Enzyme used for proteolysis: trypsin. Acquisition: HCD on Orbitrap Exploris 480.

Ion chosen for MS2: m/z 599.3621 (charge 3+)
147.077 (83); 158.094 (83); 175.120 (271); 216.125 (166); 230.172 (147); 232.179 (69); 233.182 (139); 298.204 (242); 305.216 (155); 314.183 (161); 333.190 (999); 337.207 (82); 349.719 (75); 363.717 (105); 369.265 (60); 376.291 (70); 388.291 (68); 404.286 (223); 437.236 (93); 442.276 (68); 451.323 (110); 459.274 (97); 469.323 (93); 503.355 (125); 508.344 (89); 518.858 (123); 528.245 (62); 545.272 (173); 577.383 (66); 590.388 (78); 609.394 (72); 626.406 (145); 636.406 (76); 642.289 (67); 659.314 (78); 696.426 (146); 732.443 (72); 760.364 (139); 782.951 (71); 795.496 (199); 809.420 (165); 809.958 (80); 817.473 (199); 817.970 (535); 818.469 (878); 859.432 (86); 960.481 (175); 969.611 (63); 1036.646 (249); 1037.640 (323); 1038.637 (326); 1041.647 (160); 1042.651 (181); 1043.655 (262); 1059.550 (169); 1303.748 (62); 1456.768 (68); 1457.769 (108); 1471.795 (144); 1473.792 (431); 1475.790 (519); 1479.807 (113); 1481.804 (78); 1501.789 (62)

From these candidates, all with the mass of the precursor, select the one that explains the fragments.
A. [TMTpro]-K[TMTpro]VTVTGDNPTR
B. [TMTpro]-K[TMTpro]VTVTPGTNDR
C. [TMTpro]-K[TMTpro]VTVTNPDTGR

Answer: C
Matched b and y ions stand at 9 for A, 9 for B and 13 for C.

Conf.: firm, 99%
Peak assignments:
ion	m/z
y1-NH3	158.094
y1	175.120
cleaved tag	305.216
y3	333.190
b1^2+	369.265
b3^2+	469.323
b4^2+	518.858
y5-NH3	528.245
y5	545.272
b6^2+	626.406
y6-NH3	642.289
y6	659.314
b8^2+	732.443
y7	760.364
y8	859.432
y9	960.481
y10	1059.550